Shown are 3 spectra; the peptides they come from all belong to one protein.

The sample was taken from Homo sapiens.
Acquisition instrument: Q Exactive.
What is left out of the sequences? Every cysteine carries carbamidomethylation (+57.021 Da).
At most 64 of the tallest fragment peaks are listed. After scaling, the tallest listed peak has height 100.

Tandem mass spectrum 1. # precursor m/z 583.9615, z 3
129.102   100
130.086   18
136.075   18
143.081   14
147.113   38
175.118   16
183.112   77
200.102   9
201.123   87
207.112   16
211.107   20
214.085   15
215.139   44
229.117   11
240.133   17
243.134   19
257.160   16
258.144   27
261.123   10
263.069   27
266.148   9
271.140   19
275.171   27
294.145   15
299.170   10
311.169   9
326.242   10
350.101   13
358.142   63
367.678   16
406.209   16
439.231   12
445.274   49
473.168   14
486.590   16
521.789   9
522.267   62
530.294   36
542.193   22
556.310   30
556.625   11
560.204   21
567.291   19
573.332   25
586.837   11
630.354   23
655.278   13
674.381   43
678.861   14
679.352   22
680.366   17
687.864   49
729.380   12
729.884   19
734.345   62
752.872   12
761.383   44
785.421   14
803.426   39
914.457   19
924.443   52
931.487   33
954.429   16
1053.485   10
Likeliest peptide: EVM[Oxidation]DSLKQETQGLQK [99%]
Peaks accounted for:
129.102   100 y1-H2O
130.086   18 y1-NH3
136.075   18 ?
143.081   14 ?
147.113   38 y1
175.118   16 ?
183.112   77 ?
200.102   9 ?
201.123   87 a2
207.112   16 ?
211.107   20 b2-H2O
214.085   15 ?
215.139   44 ?
229.117   11 b2
240.133   17 ?
243.134   19 ?
257.160   16 y2-H2O
258.144   27 y2-NH3
261.123   10 ?
263.069   27 int. M[Oxidation]D
266.148   9 ?
271.140   19 ?
275.171   27 y2
294.145   15 ?
299.170   10 int. QGL
311.169   9 ?
326.242   10 ?
350.101   13 int. M[Oxidation]DS
358.142   63 b3-H2O
367.678   16 ?
406.209   16 ?
439.231   12 ?
445.274   49 y4
473.168   14 b4-H2O
486.590   16 ?
521.789   9 y9-NH3++
522.267   62 ?
530.294   36 y9++
542.193   22 ?
556.310   30 y5-NH3
556.625   11 ?
560.204   21 b5-H2O
567.291   19 ?
573.332   25 y5
586.837   11 y10++
630.354   23 y11++
655.278   13 ?
674.381   43 y6
678.861   14 y12-H2O++
679.352   22 y12-NH3++
680.366   17 ?
687.864   49 y12++
729.380   12 y13-CH4SO++
729.884   19 y13-CH4SO++ M+1
734.345   62 ?
752.872   12 y13-NH3++
761.383   44 y13++
785.421   14 y7-H2O
803.426   39 y7
914.457   19 y8-NH3
924.443   52 ?
931.487   33 y8
954.429   16 ?
1053.485   10 ?

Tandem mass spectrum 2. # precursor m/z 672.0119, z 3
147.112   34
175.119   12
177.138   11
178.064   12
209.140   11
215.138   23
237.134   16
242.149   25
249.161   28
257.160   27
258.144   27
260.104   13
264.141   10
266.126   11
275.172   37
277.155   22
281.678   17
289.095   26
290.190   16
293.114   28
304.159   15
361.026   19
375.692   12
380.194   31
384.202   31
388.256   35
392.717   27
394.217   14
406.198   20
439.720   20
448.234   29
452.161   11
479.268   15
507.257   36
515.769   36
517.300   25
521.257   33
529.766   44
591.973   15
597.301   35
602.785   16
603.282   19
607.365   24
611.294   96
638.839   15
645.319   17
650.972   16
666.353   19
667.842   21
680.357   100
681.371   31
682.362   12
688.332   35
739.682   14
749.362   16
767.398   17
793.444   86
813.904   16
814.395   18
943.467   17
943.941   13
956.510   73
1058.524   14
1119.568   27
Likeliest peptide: KKNHVCQYYIYELQK [99%]
Peaks accounted for:
147.112   34 y1
175.119   12 ?
177.138   11 ?
178.064   12 ?
209.140   11 int. HV-CO
215.138   23 ?
237.134   16 int. HV
242.149   25 int. LQ
249.161   28 int. YI-CO
257.160   27 y2-H2O
258.144   27 y2-NH3
260.104   13 int. VC
264.141   10 ?
266.126   11 ?
275.172   37 y2
277.155   22 int. YI
281.678   17 ?
289.095   26 int. CQ
290.190   16 ?
293.114   28 int. YE
304.159   15 ?
361.026   19 ?
375.692   12 b6-NH3++
380.194   31 ?
384.202   31 b6++
388.256   35 y3
392.717   27 ?
394.217   14 ?
406.198   20 int. IYE
439.720   20 b7-NH3++
448.234   29 b7++
452.161   11 int. CQY
479.268   15 int. KNHV
507.257   36 ?
515.769   36 ?
517.300   25 y4
521.257   33 b8-NH3++
529.766   44 b8++
591.973   15 ?
597.301   35 ?
602.785   16 b9-NH3++
603.282   19 int. YYIY
607.365   24 b5
611.294   96 b9++
638.839   15 ?
645.319   17 ?
650.972   16 ?
666.353   19 ?
667.842   21 b10++
680.357   100 y5
681.371   31 y5 M+1
682.362   12 ?
688.332   35 ?
739.682   14 ?
749.362   16 b11++
767.398   17 b6
793.444   86 y6
813.904   16 b12++
814.395   18 b12++ M+1
943.467   17 y14++
943.941   13 ?
956.510   73 y7
1058.524   14 b8
1119.568   27 y8

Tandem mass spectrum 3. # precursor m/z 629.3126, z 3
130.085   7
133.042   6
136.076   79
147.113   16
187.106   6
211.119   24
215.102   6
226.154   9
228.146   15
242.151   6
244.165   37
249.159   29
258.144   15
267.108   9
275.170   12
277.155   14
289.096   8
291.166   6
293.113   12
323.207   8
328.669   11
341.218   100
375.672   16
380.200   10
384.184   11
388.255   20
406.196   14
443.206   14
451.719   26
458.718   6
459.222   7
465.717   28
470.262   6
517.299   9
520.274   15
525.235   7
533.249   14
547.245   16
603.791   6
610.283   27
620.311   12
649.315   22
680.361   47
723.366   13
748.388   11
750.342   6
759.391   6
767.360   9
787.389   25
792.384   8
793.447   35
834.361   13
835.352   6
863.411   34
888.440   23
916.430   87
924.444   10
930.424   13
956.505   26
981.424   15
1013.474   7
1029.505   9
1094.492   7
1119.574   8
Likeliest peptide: KNHVCQYYIYELQK [99%]
Peaks accounted for:
130.085   7 y1-NH3
133.042   6 imm(C(cam))
136.076   79 imm(Y)
147.113   16 y1
187.106   6 ?
211.119   24 ?
215.102   6 ?
226.154   9 ?
228.146   15 ?
242.151   6 ?
244.165   37 ?
249.159   29 ?
258.144   15 y2-NH3
267.108   9 ?
275.170   12 y2
277.155   14 ?
289.096   8 ?
291.166   6 ?
293.113   12 ?
323.207   8 ?
328.669   11 ?
341.218   100 ?
375.672   16 b6-NH3++
380.200   10 b3
384.184   11 b6++
388.255   20 y3
406.196   14 int. IYE
443.206   14 ?
451.719   26 ?
458.718   6 ?
459.222   7 ?
465.717   28 b7++
470.262   6 ?
517.299   9 y4
520.274   15 ?
525.235   7 ?
533.249   14 ?
547.245   16 b8++
603.791   6 b9++
610.283   27 ?
620.311   12 ?
649.315   22 ?
680.361   47 y5
723.366   13 ?
748.388   11 ?
750.342   6 b6-NH3
759.391   6 ?
767.360   9 b6
787.389   25 ?
792.384   8 ?
793.447   35 y6
834.361   13 ?
835.352   6 ?
863.411   34 ?
888.440   23 ?
916.430   87 ?
924.444   10 ?
930.424   13 b7
956.505   26 y7
981.424   15 ?
1013.474   7 ?
1029.505   9 ?
1094.492   7 ?
1119.574   8 y8

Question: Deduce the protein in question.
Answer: Structural maintenance of chromosomes protein 4 (SMC4, Q9NTJ3).

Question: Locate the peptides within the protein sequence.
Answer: KKNHVCQYYIYELQK (318-332), KNHVCQYYIYELQK (319-332), EVMDSLKQETQGLQK (462-476).

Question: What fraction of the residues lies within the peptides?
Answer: 30/1288 residues (2%).